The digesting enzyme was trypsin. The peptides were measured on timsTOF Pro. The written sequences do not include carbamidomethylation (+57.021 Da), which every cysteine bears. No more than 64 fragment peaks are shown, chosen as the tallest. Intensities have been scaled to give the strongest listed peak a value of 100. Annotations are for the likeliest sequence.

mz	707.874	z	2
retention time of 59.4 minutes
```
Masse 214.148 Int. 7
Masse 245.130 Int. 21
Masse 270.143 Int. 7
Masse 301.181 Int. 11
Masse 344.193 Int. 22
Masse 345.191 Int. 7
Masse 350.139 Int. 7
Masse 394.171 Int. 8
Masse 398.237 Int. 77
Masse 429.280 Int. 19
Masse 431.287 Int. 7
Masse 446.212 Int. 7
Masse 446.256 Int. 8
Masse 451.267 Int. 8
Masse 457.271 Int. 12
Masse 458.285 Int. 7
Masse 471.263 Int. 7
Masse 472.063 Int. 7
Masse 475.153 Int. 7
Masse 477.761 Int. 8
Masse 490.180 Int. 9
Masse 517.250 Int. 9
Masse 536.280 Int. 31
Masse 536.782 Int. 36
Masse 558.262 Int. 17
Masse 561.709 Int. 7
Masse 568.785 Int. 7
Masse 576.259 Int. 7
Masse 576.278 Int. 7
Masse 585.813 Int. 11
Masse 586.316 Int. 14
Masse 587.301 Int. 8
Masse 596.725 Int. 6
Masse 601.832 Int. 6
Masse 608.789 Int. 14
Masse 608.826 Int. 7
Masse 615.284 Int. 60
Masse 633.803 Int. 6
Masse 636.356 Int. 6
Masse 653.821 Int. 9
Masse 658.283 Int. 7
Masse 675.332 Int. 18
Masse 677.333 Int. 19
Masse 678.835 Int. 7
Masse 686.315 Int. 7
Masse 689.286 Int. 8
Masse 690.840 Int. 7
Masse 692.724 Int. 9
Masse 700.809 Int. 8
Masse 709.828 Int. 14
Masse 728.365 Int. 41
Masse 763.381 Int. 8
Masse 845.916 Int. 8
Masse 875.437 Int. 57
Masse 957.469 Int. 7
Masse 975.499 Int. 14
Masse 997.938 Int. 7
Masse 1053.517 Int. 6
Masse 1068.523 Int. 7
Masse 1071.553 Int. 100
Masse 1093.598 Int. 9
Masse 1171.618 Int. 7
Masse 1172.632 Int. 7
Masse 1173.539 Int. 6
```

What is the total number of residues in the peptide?
Number of residues: 13.

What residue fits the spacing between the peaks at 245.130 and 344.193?
It works out to 99.063, which fits valine (V) (residue mass 99.068).

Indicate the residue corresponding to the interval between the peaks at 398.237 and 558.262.
It works out to 160.025, which fits cysteine (C) with carbamidomethylation (residue mass 160.031).

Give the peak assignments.
245.130 b(2) | 301.181 y(3) | 344.193 b(3) | 398.237 y(4) | 536.280 y(10)++ | 536.782 y(10)++ 13C | 558.262 y(5) | 585.813 y(11)++ | 586.316 y(11)++ 13C | 615.284 y(6) | 728.365 y(7) | 875.437 y(8) | 957.469 y(9)-NH3 | 1071.553 y(10)

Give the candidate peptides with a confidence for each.
  LMVPVFIGCPPGK (prob. 99%)

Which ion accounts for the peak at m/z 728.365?
Ion: y(7). m/z: 728.365. Corresponds to the last 7 residues (IGCPPGK), charge 1+.